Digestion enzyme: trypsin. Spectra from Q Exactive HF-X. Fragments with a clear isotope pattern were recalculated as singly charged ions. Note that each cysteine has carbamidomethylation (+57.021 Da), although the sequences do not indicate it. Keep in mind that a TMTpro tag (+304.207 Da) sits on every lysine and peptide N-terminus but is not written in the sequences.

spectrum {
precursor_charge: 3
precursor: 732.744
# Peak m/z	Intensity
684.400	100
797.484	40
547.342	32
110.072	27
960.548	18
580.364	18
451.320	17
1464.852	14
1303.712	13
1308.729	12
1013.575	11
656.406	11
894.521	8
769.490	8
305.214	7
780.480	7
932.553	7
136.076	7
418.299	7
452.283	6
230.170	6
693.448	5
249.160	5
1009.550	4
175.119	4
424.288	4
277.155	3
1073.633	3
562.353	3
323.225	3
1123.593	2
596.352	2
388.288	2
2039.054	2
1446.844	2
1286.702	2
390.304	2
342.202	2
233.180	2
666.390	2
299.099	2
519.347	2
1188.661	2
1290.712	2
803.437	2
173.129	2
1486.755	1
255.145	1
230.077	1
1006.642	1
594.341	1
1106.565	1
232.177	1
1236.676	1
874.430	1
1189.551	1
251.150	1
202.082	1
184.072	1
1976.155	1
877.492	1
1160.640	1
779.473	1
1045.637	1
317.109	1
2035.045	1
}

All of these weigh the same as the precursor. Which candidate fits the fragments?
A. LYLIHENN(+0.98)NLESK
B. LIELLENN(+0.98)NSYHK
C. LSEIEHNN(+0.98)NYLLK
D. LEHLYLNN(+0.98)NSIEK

D, sequence LEHLYLNN(+0.98)NSIEK. Number of matched b and y ions: 8 for A, 2 for B, 3 for C and 15 for D.

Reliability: 95%
Explained peaks: 684.400 b_3, 797.484 b_4, 547.342 b_2, 110.072 imm(H), 960.548 b_5, 580.364 y_2, 451.320 y_1, 656.406 a_3, 894.521 y_5, 769.490 a_4, 305.214 cleaved tag, 780.480 y_4, 932.553 a_5, 136.076 imm(Y), 418.299 b_1, 693.448 y_3, 249.160 internal LY-CO, 1009.550 y_6, 277.155 internal LY, 1073.633 b_6, 562.353 y_2-H2O, 1123.593 y_7, 390.304 a_1, 666.390 b_3-H2O, 299.099 internal N(+0.98)NS-H2O, 519.347 a_2, 1486.755 b_10-NH3, 230.077 internal NN(+0.98), 594.341 b_7++, 1106.565 y_7-NH3, 1236.676 y_8, 251.150 internal HL, 202.082 internal NS, 184.072 internal NS-H2O, 877.492 y_5-NH3, 779.473 b_4-H2O, 1045.637 a_6, 317.109 internal N(+0.98)NS